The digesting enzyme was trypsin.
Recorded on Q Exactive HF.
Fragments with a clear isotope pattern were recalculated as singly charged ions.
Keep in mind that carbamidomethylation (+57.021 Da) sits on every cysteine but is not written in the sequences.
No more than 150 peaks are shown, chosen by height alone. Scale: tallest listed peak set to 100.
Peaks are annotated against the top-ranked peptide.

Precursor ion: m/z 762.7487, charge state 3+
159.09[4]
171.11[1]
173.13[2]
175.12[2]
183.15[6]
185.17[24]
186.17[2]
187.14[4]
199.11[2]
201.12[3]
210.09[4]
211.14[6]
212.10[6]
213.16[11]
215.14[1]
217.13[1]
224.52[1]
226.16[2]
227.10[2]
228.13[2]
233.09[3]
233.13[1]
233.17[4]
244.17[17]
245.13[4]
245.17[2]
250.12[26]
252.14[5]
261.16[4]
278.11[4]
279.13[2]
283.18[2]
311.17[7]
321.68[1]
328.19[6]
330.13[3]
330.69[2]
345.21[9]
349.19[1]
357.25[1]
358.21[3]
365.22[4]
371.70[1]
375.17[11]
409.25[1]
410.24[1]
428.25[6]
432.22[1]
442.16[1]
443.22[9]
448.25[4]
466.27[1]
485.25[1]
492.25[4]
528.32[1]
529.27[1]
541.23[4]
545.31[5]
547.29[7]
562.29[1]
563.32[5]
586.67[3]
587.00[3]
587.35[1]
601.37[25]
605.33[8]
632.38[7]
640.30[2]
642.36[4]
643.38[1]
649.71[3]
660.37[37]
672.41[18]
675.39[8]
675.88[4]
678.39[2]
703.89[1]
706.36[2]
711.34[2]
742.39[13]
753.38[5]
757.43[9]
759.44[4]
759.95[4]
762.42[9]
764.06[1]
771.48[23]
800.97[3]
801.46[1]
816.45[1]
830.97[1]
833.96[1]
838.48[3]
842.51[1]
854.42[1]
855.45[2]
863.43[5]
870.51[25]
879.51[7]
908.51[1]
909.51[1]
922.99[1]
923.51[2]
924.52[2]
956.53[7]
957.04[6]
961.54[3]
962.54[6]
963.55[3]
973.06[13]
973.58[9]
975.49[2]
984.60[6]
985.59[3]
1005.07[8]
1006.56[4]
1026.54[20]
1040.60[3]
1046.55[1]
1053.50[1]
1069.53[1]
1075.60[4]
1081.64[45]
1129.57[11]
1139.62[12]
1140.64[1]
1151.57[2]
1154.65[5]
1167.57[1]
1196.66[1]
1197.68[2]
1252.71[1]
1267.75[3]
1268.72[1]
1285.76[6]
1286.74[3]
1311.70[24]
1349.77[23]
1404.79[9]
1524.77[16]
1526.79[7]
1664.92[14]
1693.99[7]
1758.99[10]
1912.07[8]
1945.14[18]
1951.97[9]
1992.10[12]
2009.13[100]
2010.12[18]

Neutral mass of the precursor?
2285.224 Da; that is (m/z − 1.00728) times 3.

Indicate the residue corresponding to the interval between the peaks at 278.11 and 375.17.
With a residue mass of 97.05, proline (P) matches the gap of 97.06.

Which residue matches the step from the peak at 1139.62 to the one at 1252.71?
They sit 113.09 apart, and that matches leucine or isoleucine (L/I) (residue mass 113.08).

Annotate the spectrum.
345.21 y3 +PTK
492.25 y4 +M[Oxidation]
605.33 y5 +L
742.39 y6 +H
371.70 y6^2+
428.25 y7^2+ +L
1026.54 y9 +GN
1139.62 y10 +L
1252.71 y11 +I
1349.77 y12 +P
675.39 y12^2+
830.97 y15^2+ +PTI
879.51 y16^2+ +P
1912.07 y18 +PG
956.53 y18^2+
2009.13 y19 +P
1005.07 y19^2+
278.11 b2 +NY
375.17 b3 +P
328.19 y3-NH3
678.39 y6-CH4SO
962.54 y9-CH4SO
1285.76 y12-CH4SO
870.51 y16-H2O^2+
1945.14 y19-CH4SO
1992.10 y19-NH3
973.06 y19-CH4SO^2+
250.12 a2
252.14 internal PPG
349.19 internal PPGP
409.25 internal PPTI
547.29 internal PPGPPT
563.32 internal PGPPTI
2010.12 y19 M+1

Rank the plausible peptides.
NYPPGPPTIPILGNLHLM[Oxidation]PTK (high)

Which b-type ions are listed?
b2 and b3.

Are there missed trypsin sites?
No, none.

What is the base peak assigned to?
The m/z 2009.13 peak is y19, meaning the last 19 residues (PPGPPTIPILGNLHLMPTK), charge 1+.